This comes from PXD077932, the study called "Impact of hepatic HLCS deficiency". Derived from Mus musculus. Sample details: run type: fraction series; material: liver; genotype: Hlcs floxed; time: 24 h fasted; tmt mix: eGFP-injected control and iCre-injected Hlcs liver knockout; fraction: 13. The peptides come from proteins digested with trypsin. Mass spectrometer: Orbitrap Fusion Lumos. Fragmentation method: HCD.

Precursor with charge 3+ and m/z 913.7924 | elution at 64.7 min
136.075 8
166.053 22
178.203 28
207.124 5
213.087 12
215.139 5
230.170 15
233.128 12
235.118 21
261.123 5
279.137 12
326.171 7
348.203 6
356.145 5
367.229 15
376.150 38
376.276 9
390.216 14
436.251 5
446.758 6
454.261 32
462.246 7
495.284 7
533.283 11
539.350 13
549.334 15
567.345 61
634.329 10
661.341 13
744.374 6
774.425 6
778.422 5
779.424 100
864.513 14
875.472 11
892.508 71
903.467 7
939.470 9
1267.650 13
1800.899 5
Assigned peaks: 166.05 y1, 279.14 y2, 939.47 y8, 367.23 b1, 454.26 b2, 567.35 b3, 779.42 b5, 390.22 b5++, 892.51 b6, 446.76 b6++, 495.28 b7++, 1267.65 b9, 634.33 b9++, 744.37 b11++, 1800.90 b14, 215.14 y2-CH4SO, 778.42 y7-CH4SO, 875.47 y8-CH4SO, 436.25 b2-H2O, 549.33 b3-H2O, 539.35 a3, 864.51 a6, 207.12 int PH-CO, 213.09 int PD, 233.13 int PY-CO, 235.12 int PH, 261.12 int PY, 326.17 int LPD, 348.20 int PHI, 376.15 int PYD, 462.25 int PHIN, 533.28 int PHINA, 661.34 int PHINAQ, 136.08 imm Y, 230.17 tag ion
Candidates:
  (+229.16)-HSLPDLPYDYGALEPHINAQIM(+15.99) (high, 99%)
Modified residues: a TMT 6/10/11-plex tag on the N-terminus and oxidation on M22 | Formula: C121[13C]4H188N29[15N]O37S | Share of listed intensity explained: 92% | Cleavages seen: 11 of 21 | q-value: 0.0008 | From protein: Superoxide dismutase [Mn], mitochondrial (Sod2, P09671) | Precursor neutral mass: 2738.355 Da | Order not fixed by the main ion series: P4-D5, Y8-D9, Y10-G11, A12-E14, P15-Q20